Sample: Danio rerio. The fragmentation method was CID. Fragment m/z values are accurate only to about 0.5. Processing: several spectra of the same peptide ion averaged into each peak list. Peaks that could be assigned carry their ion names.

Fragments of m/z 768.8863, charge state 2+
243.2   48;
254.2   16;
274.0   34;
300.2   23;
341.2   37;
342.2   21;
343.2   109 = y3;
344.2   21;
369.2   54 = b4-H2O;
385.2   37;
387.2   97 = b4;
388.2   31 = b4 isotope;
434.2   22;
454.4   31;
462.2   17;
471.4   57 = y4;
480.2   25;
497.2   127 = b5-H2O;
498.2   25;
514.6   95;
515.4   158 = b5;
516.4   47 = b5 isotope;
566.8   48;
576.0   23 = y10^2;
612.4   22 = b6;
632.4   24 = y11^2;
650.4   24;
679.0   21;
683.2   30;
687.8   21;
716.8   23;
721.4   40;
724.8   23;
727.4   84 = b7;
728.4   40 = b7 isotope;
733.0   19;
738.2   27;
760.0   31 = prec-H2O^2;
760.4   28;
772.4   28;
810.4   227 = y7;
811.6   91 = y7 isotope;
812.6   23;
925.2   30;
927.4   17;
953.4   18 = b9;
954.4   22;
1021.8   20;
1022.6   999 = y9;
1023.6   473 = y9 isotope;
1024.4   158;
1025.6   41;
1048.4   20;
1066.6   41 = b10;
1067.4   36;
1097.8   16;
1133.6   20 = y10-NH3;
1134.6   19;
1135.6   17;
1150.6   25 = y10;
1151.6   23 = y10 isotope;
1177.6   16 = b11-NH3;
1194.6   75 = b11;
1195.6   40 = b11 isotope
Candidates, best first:
#1 SGELQPDPELQPAR	almost certain, 99%
Modified residues: none
Molecular formula: C65H105N19O24
Matched intensity: 71%